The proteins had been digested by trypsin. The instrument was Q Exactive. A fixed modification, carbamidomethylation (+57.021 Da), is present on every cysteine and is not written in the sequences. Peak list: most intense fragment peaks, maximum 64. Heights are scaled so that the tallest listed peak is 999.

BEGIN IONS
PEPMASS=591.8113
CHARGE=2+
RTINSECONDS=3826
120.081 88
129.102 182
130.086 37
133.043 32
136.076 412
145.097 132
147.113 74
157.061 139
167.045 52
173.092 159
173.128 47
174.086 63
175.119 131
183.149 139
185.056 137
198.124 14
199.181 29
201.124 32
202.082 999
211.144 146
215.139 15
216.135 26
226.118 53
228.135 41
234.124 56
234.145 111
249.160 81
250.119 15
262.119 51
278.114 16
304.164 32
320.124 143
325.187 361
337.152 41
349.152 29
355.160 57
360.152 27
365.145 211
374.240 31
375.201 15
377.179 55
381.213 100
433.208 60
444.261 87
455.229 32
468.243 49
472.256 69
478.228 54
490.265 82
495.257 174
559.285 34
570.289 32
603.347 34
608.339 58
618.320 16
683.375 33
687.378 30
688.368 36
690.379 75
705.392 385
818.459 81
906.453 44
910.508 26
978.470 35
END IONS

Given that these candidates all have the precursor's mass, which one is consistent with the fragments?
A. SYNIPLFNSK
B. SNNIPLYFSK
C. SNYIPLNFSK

C fits best. Matched b and y ions per candidate: 8 for A, 4 for B and 10 for C.

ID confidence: 99%
Annotated peaks: 147.113: y1 | 234.145: y2 | 381.213: y3 | 495.257: y4 | 608.339: y5 | 705.392: y6 | 202.082: b2 | 365.145: b3 | 478.228: b4 | 688.368: b6 | 129.102: y1-18 | 130.086: y1-17 | 216.135: y2-18 | 687.378: y6-18 | 185.056: b2-17 | 174.086: a2 | 337.152: a3 | 183.149: IP-28 internal | 211.144: IP internal | 228.135: LN internal | 234.124: NF-28 internal | 250.119: NY-28 internal | 262.119: NF internal | 278.114: NY internal | 325.187: PLN internal | 349.152: NFS internal | 375.201: LNF internal | 472.256: PLNF internal | 559.285: PLNFS internal | 120.081: imm F | 136.076: imm Y